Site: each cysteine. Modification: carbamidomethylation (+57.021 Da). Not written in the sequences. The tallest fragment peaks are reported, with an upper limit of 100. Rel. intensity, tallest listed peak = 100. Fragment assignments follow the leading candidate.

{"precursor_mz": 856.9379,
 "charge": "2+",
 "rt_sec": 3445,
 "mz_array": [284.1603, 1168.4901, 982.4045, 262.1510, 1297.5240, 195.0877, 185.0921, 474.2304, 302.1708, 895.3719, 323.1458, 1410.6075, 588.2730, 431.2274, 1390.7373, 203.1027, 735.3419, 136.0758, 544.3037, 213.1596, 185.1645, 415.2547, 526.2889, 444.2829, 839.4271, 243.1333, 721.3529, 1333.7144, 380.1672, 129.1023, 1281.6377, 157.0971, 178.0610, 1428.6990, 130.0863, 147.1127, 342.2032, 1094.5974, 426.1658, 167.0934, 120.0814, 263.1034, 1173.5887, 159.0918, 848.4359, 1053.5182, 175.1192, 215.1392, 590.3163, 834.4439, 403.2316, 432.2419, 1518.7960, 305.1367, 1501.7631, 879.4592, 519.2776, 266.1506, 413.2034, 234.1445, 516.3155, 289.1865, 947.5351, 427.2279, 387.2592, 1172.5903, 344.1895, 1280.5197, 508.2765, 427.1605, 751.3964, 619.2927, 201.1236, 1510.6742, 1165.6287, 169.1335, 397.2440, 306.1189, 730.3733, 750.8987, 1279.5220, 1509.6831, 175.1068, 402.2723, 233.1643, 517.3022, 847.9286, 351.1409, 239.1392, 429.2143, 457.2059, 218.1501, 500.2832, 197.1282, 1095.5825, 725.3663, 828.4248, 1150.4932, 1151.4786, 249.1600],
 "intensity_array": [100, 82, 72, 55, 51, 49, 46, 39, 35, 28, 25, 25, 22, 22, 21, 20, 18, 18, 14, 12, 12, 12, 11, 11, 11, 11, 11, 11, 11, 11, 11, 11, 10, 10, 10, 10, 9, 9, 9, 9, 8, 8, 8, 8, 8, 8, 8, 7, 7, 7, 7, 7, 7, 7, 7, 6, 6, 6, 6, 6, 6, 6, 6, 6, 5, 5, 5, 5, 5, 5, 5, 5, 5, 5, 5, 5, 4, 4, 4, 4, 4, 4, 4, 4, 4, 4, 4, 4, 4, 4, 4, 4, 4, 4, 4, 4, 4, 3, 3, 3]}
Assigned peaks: 147.11 is y1 +K, 432.24 is y4 +GLD, 519.28 is y5 +S, 590.32 is y6 +A, 721.35 is y7 +M, 834.44 is y8 +I, 1094.60 is y10 +FL, 1165.63 is y11 +A, 1333.71 is y13 +PA, 1390.74 is y14 +G, 1518.80 is y15 +Q, 828.42 is y16^2 +H, 195.09 is b2 +GH, 323.15 is b3 +Q, 380.17 is b4 +G, 619.29 is b7 +PAA, 1281.64 is b13, 129.10 is y1-H2O, 130.09 is y1-NH3, 1501.76 is y15-NH3, 750.90 is y15-H2O^2, 751.40 is y15-NH3^2, 305.14 is b3-H2O, 306.12 is b3-NH3, 431.23 is b9-H2O^2, 167.09 is a2, 847.93 is precursor-H2O^2, 848.44 is precursor-NH3^2, 403.23 is int(AAFL), 500.28 is int(PAAFL), 120.08 is imm(F)
Best match: GHQGPAAFLIMASGLDK (very likely, 90%)
Modified residues: none | Monoisotopic mass: 1711.8716 Da | Share of listed intensity explained: 25% | Source protein: Cytosol aminopeptidase domain-containing protein (PSYICH_LOCUS10985, A0A9P0D4G5) | Protein's organism: Psylliodes chrysocephalus | Precursor neutral mass: 1711.861 Da
Likely interfering peptide: TTVLEWSCFNPDSR (2+, m/z 856.39): 175.12 is y1, 203.10 is b2, 262.15 is y2, 302.17 is b3, 415.25 is b4, 474.23 is y4, 588.27 is y5, 730.37 is b6, 735.34 is y6, 895.37 is y7, 982.40 is y8, 1168.49 is y9, 1297.52 is y10, 1410.61 is y11, 1509.68 is y12

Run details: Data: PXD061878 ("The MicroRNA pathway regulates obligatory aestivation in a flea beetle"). The origin of the sample is Psylliodes chrysocephalus. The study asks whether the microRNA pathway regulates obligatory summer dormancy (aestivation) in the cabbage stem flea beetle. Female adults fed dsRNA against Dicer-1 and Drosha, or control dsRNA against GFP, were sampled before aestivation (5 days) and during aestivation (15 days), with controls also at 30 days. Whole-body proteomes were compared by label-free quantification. Sample conditions: material: whole body, adult females (pool of 4). Cleavage enzyme: trypsin. The fragmentation method was HCD, and the measurements were made on Q Exactive.